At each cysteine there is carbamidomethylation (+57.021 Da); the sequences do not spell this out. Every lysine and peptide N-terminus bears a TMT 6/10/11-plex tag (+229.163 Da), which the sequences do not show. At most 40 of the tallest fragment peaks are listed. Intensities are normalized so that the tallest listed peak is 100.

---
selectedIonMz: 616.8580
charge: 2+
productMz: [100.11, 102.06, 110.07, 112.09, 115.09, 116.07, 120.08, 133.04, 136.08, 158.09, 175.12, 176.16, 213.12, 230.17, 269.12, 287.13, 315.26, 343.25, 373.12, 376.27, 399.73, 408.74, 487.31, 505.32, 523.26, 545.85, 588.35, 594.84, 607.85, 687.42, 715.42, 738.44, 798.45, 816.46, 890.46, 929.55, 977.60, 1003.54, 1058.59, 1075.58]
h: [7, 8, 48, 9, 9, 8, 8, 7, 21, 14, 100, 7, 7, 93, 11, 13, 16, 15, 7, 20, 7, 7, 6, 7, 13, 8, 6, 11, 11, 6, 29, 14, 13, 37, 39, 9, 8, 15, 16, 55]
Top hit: LGSEVTIER
Posterior probability: 99%
Calculated monoisotopic mass: 1231.6975 Da
Error: +3.2 ppm
Explained intensity: 58%
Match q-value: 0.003
Taxon: Nematostella vectensis
Precursor neutral mass: 1231.701 Da
Cleavage: one end was not made by the enzyme
Peak labels: 102.06 imm. E, 112.09 imm. R-17, 158.09 y1-17, 175.12 y1, 230.17 tag ion, 287.13 y2-17, 315.26 a1, 343.25 b1, 487.31 b3, 607.85 parent-18^2, 687.42 a5, 715.42 b5, 798.45 b6-18, 816.46 b6, 890.46 y8, 929.55 b7, 1058.59 b8

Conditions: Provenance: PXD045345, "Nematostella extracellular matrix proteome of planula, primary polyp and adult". Organism of origin: Nematostella vectensis. The sample: material: decellularized mesoglea (extracellular matrix). Protease used: trypsin. Tandem mass spectra were obtained on Q Exactive.